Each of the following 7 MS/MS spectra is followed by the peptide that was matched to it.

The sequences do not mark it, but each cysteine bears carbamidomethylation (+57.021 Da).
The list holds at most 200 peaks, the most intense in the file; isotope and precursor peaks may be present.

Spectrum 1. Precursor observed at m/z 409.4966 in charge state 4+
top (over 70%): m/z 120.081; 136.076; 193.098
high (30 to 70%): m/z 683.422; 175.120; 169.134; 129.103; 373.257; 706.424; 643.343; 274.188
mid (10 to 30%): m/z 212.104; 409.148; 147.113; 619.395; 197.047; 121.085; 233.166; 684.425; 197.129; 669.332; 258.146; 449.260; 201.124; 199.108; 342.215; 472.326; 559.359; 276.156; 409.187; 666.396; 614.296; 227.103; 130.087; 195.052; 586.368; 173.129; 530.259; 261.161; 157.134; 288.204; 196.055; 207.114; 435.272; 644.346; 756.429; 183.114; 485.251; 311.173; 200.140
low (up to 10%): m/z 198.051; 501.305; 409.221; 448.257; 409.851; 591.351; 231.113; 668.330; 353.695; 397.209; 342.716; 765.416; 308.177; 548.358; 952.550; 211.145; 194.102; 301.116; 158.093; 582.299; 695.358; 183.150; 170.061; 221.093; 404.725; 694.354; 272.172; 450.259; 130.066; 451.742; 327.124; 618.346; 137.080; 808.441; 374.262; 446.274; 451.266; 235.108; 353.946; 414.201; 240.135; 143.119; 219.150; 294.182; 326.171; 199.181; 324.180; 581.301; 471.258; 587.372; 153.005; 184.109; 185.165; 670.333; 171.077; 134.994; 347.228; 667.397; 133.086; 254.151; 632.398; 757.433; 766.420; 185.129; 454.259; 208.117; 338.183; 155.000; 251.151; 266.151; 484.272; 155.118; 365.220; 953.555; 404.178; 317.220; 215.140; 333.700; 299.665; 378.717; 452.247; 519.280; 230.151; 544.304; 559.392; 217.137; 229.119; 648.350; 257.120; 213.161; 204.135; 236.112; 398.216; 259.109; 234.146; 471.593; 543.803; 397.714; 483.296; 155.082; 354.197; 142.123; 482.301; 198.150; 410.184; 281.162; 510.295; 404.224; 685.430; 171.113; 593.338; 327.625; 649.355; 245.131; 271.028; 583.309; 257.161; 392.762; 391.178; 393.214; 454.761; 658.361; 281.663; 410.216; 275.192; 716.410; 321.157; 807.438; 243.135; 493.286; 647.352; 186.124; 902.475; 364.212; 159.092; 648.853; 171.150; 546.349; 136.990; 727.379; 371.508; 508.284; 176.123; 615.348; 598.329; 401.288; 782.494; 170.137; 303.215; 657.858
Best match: TKDGQILPVPNVVVR
Match confidence: almost certain
Modified residues: none; Calculated monoisotopic mass: 1633.9515 Da; Intensity explained: 22%; Bond coverage: 11 of 14; Neutral mass: 1633.957 Da
Ion assignments: [(683.422, "y(6)"), (175.120, "y(1)"), (373.257, "y(3)"), (643.343, "b(6)"), (274.188, "y(2)"), (684.425, "y(6) 13C"), (342.215, "y(6)^2"), (472.326, "y(4)"), (666.396, "y(6)-NH3"), (586.368, "y(5)"), (530.259, "b(5)"), (644.346, "b(6) 13C"), (756.429, "b(7)"), (311.173, "int(VPN)"), (342.716, "y(6)^2 13C"), (952.550, "b(9)"), (301.116, "int(DGQ)"), (158.093, "y(1)-NH3"), (374.262, "y(3) 13C"), (414.201, "int(DGQI)"), (294.182, "int(PVP)"), (587.372, "y(5) 13C"), (667.397, "y(6)-NH3 13C"), (757.433, "b(7) 13C"), (953.555, "b(9) 13C"), (333.700, "y(6)-NH3^2"), (378.717, "b(7)^2"), (230.151, "b(2)"), (257.120, "b(5)-NH3^2"), (685.430, "y(6) 13C2"), (257.161, "y(2)-NH3"), (275.192, "y(2) 13C"), (176.123, "y(1) 13C"), (615.348, "a(6)"), (782.494, "y(7)")]

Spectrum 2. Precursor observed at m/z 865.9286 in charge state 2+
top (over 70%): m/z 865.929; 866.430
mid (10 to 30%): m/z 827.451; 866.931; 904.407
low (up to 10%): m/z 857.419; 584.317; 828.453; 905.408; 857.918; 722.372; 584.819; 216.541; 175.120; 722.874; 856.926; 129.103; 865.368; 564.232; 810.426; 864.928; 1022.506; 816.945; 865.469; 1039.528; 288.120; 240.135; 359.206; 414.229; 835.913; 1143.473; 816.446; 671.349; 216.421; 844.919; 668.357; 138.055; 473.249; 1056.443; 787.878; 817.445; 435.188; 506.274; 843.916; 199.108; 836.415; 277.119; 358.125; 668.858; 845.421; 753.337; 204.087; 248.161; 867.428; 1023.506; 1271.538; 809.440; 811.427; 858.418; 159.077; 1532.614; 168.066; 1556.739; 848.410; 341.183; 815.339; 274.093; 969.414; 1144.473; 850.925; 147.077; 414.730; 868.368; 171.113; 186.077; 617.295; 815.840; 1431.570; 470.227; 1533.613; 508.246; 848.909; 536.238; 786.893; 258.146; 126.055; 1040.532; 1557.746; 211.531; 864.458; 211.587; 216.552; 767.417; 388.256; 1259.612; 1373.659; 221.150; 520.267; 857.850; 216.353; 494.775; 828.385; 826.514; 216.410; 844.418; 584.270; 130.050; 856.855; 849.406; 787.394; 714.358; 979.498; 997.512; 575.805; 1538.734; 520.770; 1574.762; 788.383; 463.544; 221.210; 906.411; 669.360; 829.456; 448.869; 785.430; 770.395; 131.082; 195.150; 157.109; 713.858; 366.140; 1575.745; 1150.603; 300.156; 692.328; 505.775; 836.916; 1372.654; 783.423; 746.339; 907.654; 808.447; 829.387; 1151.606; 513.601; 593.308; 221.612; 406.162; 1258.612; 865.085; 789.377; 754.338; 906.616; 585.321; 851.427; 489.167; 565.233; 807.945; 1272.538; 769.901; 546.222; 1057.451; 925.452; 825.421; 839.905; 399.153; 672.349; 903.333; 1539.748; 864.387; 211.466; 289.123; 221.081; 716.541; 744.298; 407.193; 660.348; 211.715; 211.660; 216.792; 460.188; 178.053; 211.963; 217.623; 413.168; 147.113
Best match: SAEFEKPDPTRNPSR
Match confidence: almost certain
Modified residues: none; Calculated monoisotopic mass: 1729.8384 Da; Intensity explained: 86%; Bond coverage: 9 of 14; Neutral mass: 1729.843 Da
Ion assignments: [(865.929, "precursor^2"), (866.430, "precursor^2 13C"), (827.451, "y(7)"), (866.931, "precursor^2 13C2"), (904.407, "b(8)"), (857.419, "precursor-NH3^2"), (584.317, "y(10)^2"), (828.453, "y(7) 13C"), (905.408, "b(8) 13C"), (857.918, "precursor-NH3^2 13C"), (722.372, "y(12)^2"), (584.819, "y(10)^2 13C"), (175.120, "y(1)"), (722.874, "y(12)^2 13C"), (856.926, "precursor-H2O^2"), (564.232, "b(5)"), (810.426, "y(7)-NH3"), (1022.506, "y(9)-NH3"), (1039.528, "y(9)"), (288.120, "b(3)"), (240.135, "int(EK-H2O)"), (359.206, "y(3)"), (414.229, "y(7)^2"), (473.249, "y(4)"), (435.188, "b(4)"), (199.108, "int(PT)"), (277.119, "int(EF)"), (867.428, "precursor^2 13C3"), (1023.506, "y(9)-NH3 13C"), (809.440, "y(7)-H2O"), (811.427, "y(7)-NH3 13C"), (858.418, "precursor-NH3^2 13C2"), (159.077, "b(2)"), (1556.739, "b(14)"), (341.183, "int(KPD)"), (414.730, "y(7)^2 13C"), (171.113, "int(PT-CO)"), (470.227, "int(EKPD)"), (536.238, "a(5)"), (786.893, "y(13)^2"), (258.146, "int(EK)"), (1040.532, "y(9) 13C"), (1557.746, "b(14) 13C"), (1259.612, "b(11) 13C"), (1373.659, "b(12) 13C"), (520.267, "y(9)^2"), (787.394, "y(13)^2 13C"), (714.358, "y(12)-NH3^2 13C"), (575.805, "y(10)-NH3^2"), (1538.734, "b(14)-H2O"), (520.770, "y(9)^2 13C"), (906.411, "b(8) 13C2"), (829.456, "y(7) 13C2"), (131.082, "a(2)"), (157.109, "y(1)-H2O"), (713.858, "y(12)-NH3^2"), (1150.603, "y(10)-NH3"), (692.328, "b(6)"), (1372.654, "b(12)"), (1151.606, "y(10)-NH3 13C"), (406.162, "int(EFE)"), (1258.612, "b(11)"), (585.321, "y(10)^2 13C2"), (565.233, "b(5) 13C"), (546.222, "b(5)-H2O"), (925.452, "y(8)-NH3"), (1539.748, "b(14)-H2O 13C"), (289.123, "b(3) 13C"), (407.193, "a(4)")]

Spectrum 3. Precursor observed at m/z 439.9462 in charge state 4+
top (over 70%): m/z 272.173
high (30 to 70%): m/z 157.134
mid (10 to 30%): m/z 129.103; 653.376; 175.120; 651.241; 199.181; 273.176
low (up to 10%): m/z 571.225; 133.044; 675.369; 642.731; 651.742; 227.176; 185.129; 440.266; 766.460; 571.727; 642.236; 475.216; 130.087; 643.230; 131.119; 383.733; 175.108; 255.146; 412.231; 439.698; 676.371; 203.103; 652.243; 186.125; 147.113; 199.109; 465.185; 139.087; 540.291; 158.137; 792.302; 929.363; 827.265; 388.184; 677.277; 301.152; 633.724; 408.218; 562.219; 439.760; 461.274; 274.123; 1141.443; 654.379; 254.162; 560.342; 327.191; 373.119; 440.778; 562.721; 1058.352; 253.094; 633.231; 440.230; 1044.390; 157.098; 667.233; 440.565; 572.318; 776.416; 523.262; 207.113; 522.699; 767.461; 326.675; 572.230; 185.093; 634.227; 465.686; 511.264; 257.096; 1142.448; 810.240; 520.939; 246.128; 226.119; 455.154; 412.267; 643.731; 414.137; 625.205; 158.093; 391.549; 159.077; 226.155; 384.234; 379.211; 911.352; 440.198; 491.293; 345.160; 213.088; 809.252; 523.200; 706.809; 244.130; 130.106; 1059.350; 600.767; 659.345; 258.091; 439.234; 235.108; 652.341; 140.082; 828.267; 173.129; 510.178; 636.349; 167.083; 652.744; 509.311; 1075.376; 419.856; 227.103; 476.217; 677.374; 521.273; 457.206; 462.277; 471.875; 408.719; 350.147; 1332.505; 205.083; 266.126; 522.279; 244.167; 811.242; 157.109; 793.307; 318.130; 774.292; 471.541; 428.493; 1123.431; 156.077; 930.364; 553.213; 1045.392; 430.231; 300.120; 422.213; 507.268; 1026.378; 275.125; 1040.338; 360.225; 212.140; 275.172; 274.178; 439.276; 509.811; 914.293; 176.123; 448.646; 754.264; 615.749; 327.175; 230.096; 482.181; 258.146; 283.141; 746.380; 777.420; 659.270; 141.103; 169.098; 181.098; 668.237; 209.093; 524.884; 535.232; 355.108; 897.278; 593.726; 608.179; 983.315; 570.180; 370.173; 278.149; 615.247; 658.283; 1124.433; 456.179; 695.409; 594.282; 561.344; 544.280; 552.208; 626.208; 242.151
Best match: ALCPDHDSDSSGKDPR
Match confidence: highly likely
Modified residues: only the fixed ones; Calculated monoisotopic mass: 1755.7482 Da; Intensity explained: 42%; Bond coverage: 9 of 15; Neutral mass: 1755.756 Da
Ion assignments: [(272.173, "y(2)"), (157.134, "a(2)"), (175.120, "y(1)"), (273.176, "y(2) 13C"), (133.044, "immonium C(cam)"), (185.129, "b(2)"), (255.146, "y(2)-NH3"), (186.125, "int(GK)"), (158.137, "a(2) 13C"), (388.184, "int(SGKD)"), (677.277, "b(13)-NH3^2"), (301.152, "int(GKD)"), (274.123, "int(LC)"), (254.162, "y(2)-H2O"), (373.119, "int(CPD)"), (253.094, "int(DH)"), (667.233, "int(PDHDSD)"), (572.318, "y(5)"), (185.093, "int(PD-CO)"), (246.128, "int(LC-CO)"), (455.154, "int(DHDS)"), (158.093, "y(1)-NH3"), (345.160, "b(3)"), (213.088, "int(PD)"), (706.809, "y(13)^2"), (244.130, "int(KD)"), (600.767, "y(11)^2"), (659.345, "y(6)"), (258.091, "int(CP)"), (510.178, "int(CPDH)"), (471.875, "y(13)^3 13C"), (350.147, "int(PDH)"), (157.109, "y(1)-H2O"), (471.541, "y(13)^3"), (275.125, "int(LC) 13C"), (274.178, "y(2) 13C2"), (176.123, "y(1) 13C"), (230.096, "int(CP-CO)"), (746.380, "y(7)"), (668.237, "int(PDHDSD) 13C"), (524.884, "y(14)^3"), (370.173, "y(3)-NH3"), (278.149, "y(5)-NH3^2"), (658.283, "y(12)^2"), (552.208, "int(PDHDS)")]

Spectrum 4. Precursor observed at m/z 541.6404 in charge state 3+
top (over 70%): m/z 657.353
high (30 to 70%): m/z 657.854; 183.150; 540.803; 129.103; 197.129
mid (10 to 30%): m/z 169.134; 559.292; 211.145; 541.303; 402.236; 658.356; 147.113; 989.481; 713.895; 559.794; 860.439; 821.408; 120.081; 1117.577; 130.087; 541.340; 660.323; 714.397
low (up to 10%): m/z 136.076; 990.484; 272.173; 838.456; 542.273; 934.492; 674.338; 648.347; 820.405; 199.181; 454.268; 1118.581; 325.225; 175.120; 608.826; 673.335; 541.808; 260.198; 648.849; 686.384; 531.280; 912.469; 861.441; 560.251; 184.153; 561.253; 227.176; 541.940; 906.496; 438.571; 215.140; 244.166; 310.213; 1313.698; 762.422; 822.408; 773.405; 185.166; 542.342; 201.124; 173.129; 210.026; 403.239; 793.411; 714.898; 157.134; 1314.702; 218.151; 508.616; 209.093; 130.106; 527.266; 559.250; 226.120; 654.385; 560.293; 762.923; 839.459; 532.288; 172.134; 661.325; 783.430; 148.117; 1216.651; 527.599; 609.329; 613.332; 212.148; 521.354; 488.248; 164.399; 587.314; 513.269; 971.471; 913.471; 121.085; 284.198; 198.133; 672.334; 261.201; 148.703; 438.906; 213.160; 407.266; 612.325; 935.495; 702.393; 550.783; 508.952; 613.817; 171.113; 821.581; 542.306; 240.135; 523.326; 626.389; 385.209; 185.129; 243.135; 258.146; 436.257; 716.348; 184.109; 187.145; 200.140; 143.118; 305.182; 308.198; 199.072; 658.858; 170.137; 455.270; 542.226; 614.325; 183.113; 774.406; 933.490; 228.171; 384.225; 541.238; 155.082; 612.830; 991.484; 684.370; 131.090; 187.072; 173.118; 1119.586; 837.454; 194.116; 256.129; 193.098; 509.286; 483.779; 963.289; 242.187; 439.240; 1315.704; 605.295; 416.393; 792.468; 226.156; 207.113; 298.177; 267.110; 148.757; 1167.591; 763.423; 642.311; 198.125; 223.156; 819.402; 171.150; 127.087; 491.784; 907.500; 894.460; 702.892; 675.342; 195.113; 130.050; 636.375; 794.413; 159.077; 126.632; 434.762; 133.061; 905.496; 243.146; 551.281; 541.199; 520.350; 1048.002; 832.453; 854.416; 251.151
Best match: VPIPVKESIEEPSAK
Match confidence: almost certain
Modified residues: none; Calculated monoisotopic mass: 1621.8927 Da; Intensity explained: 67%; Bond coverage: 14 of 14; Neutral mass: 1621.899 Da
Ion assignments: [(657.353, "y(12)^2"), (657.854, "y(12)^2 13C"), (183.150, "int(PI-CO)"), (129.103, "y(1)-H2O"), (197.129, "b(2)"), (169.134, "a(2)"), (559.292, "y(10)^2"), (211.145, "int(PI)"), (541.303, "int(PVKES)"), (402.236, "y(4)"), (658.356, "y(12)^2 13C2"), (147.113, "y(1)"), (989.481, "y(9)"), (713.895, "y(13)^2"), (559.794, "y(10)^2 13C"), (860.439, "y(8)"), (1117.577, "y(10)"), (130.087, "y(1)-NH3"), (660.323, "y(6)"), (714.397, "y(13)^2 13C"), (990.484, "y(9) 13C"), (648.347, "y(12)-H2O^2"), (454.268, "int(PVKE)"), (1118.581, "y(10) 13C"), (325.225, "int(PVK)"), (608.826, "y(11)^2"), (648.849, "y(12)-H2O^2 13C"), (531.280, "y(5)"), (861.441, "y(8) 13C"), (184.153, "int(PI-CO) 13C"), (438.571, "y(12)^3"), (215.140, "int(IE-CO)"), (310.213, "b(3)"), (1313.698, "y(12)"), (762.422, "y(14)^2"), (773.405, "y(7)"), (201.124, "y(2)-NH3"), (403.239, "y(4) 13C"), (714.898, "y(13)^2 13C2"), (1314.702, "y(12) 13C"), (218.151, "y(2)"), (508.616, "y(14)^3"), (130.106, "y(1)-H2O 13C"), (654.385, "int(PVKESI)"), (560.293, "y(10)^2 13C2"), (762.923, "y(14)^2 13C"), (532.288, "y(5) 13C"), (661.325, "y(6) 13C"), (148.117, "y(1) 13C"), (1216.651, "y(11)"), (609.329, "y(11)^2 13C"), (212.148, "int(PI) 13C"), (513.269, "y(5)-H2O"), (971.471, "y(9)-H2O"), (198.133, "b(2) 13C"), (438.906, "y(12)^3 13C"), (407.266, "b(4)"), (550.783, "y(10)-NH3^2"), (508.952, "y(14)^3 13C"), (240.135, "int(KE-H2O)"), (385.209, "y(4)-NH3"), (243.135, "int(IE)"), (258.146, "int(KE)"), (200.140, "y(2)-H2O"), (305.182, "y(3)"), (308.198, "int(PIP)"), (658.858, "y(12)^2 13C3"), (170.137, "a(2) 13C"), (455.270, "int(PVKE) 13C"), (774.406, "y(7) 13C"), (228.171, "int(VK)"), (384.225, "y(4)-H2O"), (991.484, "y(9) 13C2"), (131.090, "y(1)-NH3 13C"), (1119.586, "y(10) 13C2"), (256.129, "int(PSA)"), (509.286, "y(14)^3 13C2"), (439.240, "y(12)^3 13C2"), (1315.704, "y(12) 13C2"), (763.423, "y(14)^2 13C2"), (642.311, "y(6)-H2O"), (159.077, "int(SA)"), (551.281, "y(10)-NH3^2 13C")]

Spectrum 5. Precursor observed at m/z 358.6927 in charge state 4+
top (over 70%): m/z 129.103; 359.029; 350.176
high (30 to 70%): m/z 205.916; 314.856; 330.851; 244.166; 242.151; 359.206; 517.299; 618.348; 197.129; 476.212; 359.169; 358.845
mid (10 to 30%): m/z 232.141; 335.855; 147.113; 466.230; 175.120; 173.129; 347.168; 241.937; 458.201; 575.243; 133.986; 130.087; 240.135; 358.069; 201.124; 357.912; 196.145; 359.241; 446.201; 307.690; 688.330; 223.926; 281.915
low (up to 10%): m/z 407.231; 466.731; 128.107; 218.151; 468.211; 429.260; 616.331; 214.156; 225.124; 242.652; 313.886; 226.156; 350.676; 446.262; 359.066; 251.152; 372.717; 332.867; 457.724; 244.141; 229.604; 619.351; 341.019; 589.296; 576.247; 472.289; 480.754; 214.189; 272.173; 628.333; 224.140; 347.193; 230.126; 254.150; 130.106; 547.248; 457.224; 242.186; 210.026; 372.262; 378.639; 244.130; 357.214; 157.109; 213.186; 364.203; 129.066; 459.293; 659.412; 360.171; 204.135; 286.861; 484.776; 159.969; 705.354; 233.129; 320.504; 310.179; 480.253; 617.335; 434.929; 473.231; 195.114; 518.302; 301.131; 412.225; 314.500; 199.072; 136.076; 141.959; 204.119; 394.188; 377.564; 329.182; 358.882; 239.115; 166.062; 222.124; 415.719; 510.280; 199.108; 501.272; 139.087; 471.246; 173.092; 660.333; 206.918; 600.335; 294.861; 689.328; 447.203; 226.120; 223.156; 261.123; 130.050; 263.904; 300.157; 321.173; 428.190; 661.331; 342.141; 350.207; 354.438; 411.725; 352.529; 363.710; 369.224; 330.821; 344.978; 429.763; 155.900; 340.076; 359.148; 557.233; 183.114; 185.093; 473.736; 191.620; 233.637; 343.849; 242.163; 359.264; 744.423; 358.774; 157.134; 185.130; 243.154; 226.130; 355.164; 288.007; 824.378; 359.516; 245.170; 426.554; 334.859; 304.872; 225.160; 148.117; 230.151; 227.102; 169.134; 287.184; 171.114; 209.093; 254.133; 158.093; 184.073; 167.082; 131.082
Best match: RSDSELKDEKPK
Match confidence: almost certain
Modified residues: none; Calculated monoisotopic mass: 1430.7365 Da; Intensity explained: 24%; Bond coverage: 9 of 11; Neutral mass: 1430.742 Da
Ion assignments: [(129.103, "y(1)-H2O"), (244.166, "y(2)"), (242.151, "y(4)-H2O^2"), (147.113, "y(1)"), (466.230, "b(8)^2"), (575.243, "b(5)"), (130.087, "y(1)-NH3"), (446.201, "b(4)"), (688.330, "b(6)"), (466.731, "b(8)^2 13C"), (429.260, "y(7)^2"), (616.331, "y(5)"), (242.652, "y(4)-H2O^2 13C"), (226.156, "y(2)-H2O"), (372.717, "y(6)^2"), (244.141, "b(2)"), (576.247, "b(5) 13C"), (130.106, "y(1)-H2O 13C"), (547.248, "a(5)"), (457.224, "b(8)-H2O^2"), (372.262, "y(3)"), (364.203, "y(6)-NH3^2"), (484.776, "y(8)-H2O^2"), (617.335, "y(5) 13C"), (660.333, "a(6)"), (689.328, "b(6) 13C"), (447.203, "b(4) 13C"), (300.157, "y(5)-NH3^2"), (428.190, "b(4)-H2O"), (342.141, "b(3)-NH3"), (354.438, "precursor-NH3^4"), (363.710, "y(6)-H2O^2"), (429.763, "y(7)^2 13C"), (557.233, "b(5)-H2O"), (744.423, "y(6)"), (243.154, "y(4)-H2O^2 13C2"), (226.130, "b(2)-H2O"), (245.170, "y(2) 13C"), (148.117, "y(1) 13C")]

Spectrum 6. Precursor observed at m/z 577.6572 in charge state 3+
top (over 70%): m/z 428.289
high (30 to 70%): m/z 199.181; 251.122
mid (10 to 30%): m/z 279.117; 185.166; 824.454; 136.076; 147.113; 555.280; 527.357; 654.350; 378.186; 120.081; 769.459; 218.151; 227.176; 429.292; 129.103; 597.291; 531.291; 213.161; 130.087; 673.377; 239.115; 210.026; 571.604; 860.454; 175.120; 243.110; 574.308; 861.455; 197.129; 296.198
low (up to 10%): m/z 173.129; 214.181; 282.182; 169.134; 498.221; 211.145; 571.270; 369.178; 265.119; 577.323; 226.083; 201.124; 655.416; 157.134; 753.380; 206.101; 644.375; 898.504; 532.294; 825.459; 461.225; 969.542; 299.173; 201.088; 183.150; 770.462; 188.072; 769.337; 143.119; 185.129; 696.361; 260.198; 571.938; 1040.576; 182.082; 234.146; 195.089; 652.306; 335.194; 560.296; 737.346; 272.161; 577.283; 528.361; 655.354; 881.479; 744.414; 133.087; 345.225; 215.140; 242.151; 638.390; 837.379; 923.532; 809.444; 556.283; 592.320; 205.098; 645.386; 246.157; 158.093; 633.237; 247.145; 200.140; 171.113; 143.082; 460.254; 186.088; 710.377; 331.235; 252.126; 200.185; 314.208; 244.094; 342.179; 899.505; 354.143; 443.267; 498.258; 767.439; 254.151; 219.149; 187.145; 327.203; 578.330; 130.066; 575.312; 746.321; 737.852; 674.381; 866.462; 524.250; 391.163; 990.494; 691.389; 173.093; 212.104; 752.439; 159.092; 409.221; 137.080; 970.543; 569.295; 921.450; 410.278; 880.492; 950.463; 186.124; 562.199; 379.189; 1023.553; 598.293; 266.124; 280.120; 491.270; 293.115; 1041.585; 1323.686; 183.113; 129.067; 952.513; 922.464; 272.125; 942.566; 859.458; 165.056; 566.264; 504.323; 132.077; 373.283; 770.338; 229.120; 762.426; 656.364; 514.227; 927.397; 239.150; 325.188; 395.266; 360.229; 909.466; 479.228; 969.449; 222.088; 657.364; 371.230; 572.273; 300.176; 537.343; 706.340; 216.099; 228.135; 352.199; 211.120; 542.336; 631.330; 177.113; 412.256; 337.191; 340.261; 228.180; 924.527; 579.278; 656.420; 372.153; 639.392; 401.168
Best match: MFVLTVAAENQVPLAK
Match confidence: almost certain
Modified residues: none; Calculated monoisotopic mass: 1729.9437 Da; Intensity explained: 38%; Bond coverage: 14 of 15; Neutral mass: 1729.950 Da
Ion assignments: [(428.289, "y(4)"), (251.122, "a(2)"), (279.117, "b(2)"), (147.113, "y(1)"), (527.357, "y(5)"), (378.186, "b(3)"), (120.081, "immonium F"), (769.459, "y(7)"), (218.151, "y(2)"), (429.292, "y(4) 13C"), (129.103, "y(1)-H2O"), (130.087, "y(1)-NH3"), (673.377, "b(6)-H2O"), (574.308, "b(5)-H2O"), (282.182, "int(PLA)"), (201.124, "y(2)-NH3"), (655.416, "y(6)"), (898.504, "y(8)"), (969.542, "y(9)"), (770.462, "y(7) 13C"), (1040.576, "y(10)"), (272.161, "int(TVA)"), (528.361, "y(5) 13C"), (881.479, "y(8)-NH3"), (744.414, "b(7)-H2O"), (242.151, "int(VAA)"), (638.390, "y(6)-NH3"), (592.320, "b(5)"), (200.140, "y(2)-H2O"), (331.235, "y(3)"), (252.126, "a(2) 13C"), (314.208, "y(3)-NH3"), (342.179, "int(NQV)"), (899.505, "y(8) 13C"), (354.143, "int(ENQ-H2O)"), (254.151, "int(TVA-H2O)"), (575.312, "b(5)-H2O 13C"), (674.381, "b(6)-H2O 13C"), (691.389, "b(6)"), (752.439, "y(7)-NH3"), (970.543, "y(9) 13C"), (410.278, "y(4)-H2O"), (880.492, "y(8)-H2O"), (379.189, "b(3) 13C"), (1023.553, "y(10)-NH3"), (280.120, "b(2) 13C"), (491.270, "b(4)"), (1041.585, "y(10) 13C"), (952.513, "y(9)-NH3"), (272.125, "int(AAE)"), (762.426, "b(7)"), (325.188, "int(QVP)"), (360.229, "int(FVL)"), (656.420, "y(6) 13C"), (372.153, "int(ENQ)"), (639.392, "y(6)-NH3 13C")]

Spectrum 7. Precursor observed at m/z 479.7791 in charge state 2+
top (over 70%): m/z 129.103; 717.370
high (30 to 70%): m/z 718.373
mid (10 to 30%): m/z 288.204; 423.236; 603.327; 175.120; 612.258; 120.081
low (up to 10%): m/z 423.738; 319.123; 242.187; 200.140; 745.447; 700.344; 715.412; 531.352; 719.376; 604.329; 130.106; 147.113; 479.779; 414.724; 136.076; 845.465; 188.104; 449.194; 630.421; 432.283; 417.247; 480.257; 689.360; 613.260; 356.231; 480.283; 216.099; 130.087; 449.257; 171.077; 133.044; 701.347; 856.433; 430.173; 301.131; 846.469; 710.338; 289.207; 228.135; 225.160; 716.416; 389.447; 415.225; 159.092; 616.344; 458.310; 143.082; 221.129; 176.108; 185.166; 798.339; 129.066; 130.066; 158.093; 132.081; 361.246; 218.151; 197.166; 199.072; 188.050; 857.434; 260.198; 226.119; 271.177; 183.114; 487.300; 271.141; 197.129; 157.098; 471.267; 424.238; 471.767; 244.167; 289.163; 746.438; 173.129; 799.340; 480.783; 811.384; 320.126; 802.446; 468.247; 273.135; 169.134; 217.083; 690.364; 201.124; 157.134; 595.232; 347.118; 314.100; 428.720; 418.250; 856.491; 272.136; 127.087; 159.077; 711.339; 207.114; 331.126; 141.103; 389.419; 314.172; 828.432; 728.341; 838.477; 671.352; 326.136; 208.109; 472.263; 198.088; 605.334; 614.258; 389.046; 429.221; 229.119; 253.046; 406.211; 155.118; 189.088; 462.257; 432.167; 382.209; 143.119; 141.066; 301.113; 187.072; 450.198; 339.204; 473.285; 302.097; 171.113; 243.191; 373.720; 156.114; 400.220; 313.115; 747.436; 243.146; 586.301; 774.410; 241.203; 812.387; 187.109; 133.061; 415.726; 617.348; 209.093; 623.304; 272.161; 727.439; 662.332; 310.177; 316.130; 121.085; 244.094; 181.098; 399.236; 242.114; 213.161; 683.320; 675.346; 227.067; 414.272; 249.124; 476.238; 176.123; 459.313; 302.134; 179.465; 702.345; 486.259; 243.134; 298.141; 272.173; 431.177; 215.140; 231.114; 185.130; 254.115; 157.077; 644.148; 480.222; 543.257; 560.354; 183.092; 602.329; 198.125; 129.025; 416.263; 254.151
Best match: LKNWEIR
Match confidence: almost certain
Modified residues: none; Calculated monoisotopic mass: 957.5396 Da; Intensity explained: 42%; Bond coverage: 6 of 6; Neutral mass: 957.544 Da
Ion assignments: [(717.370, "y(5)"), (718.373, "y(5) 13C"), (288.204, "y(2)"), (423.236, "y(6)^2"), (603.327, "y(4)"), (175.120, "y(1)"), (423.738, "y(6)^2 13C"), (242.187, "b(2)"), (700.344, "y(5)-NH3"), (719.376, "y(5) 13C2"), (604.329, "y(4) 13C"), (479.779, "precursor^2"), (414.724, "y(6)-NH3^2"), (845.465, "y(6)"), (417.247, "y(3)"), (356.231, "b(3)"), (480.283, "precursor^2 13C"), (701.347, "y(5)-NH3 13C"), (430.173, "int(NWE)"), (846.469, "y(6) 13C"), (289.207, "y(2) 13C"), (225.160, "b(2)-NH3"), (415.225, "y(6)-NH3^2 13C"), (159.092, "immonium W"), (158.093, "y(1)-NH3"), (271.177, "y(2)-NH3"), (471.267, "precursor-NH3^2"), (424.238, "y(6)^2 13C2"), (471.767, "precursor-NH3^2 13C"), (480.783, "precursor^2 13C2"), (418.250, "y(3) 13C"), (828.432, "y(6)-NH3"), (671.352, "b(5)"), (605.334, "y(4) 13C2"), (339.204, "b(3)-NH3"), (243.191, "b(2) 13C"), (400.220, "y(3)-NH3"), (586.301, "y(4)-NH3"), (415.726, "y(6)-NH3^2 13C2"), (399.236, "y(3)-H2O"), (176.123, "y(1) 13C"), (702.345, "y(5)-NH3 13C2"), (431.177, "int(NWE) 13C"), (543.257, "int(NWEI)")]

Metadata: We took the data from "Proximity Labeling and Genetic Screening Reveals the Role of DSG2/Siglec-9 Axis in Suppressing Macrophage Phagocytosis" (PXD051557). The sample was prepared from Homo sapiens. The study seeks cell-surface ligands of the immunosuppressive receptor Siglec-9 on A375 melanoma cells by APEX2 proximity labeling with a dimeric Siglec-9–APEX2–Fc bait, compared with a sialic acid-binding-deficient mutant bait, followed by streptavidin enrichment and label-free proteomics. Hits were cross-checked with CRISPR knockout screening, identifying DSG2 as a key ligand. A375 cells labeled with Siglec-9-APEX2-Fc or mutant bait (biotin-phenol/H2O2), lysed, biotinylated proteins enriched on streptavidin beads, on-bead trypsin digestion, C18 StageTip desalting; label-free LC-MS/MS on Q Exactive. The sample: strain: A375 melanoma cell line; material: cells; extract: streptavidin enrichment of biotinylated proteins. The enzyme used for digestion was trypsin. Run on Q Exactive, fragmented with HCD.